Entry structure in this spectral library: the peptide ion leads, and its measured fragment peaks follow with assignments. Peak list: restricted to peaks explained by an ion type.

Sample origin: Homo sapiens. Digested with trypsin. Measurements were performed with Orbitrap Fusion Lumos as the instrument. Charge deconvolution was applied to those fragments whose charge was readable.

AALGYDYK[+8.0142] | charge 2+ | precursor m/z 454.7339
115.087 | 24 "a2"; 136.076 | 8 "immonium Y"; 137.117 | 5 "y1-H2O"; 143.082 | 19 "b2"; 155.127 | 6 "y1"; 318.191 | 37 "y2"; 336.119 | 12 "GYD internal"; 405.214 | 8 "ALGY internal"
433.218 | 9 "y3"; 449.203 | 9 "LGYD internal"; 596.281 | 14 "y4"; 653.302 | 100 "y5"; 766.387 | 86 "y6"; 837.424 | 17 "y7"
Probability: 0.99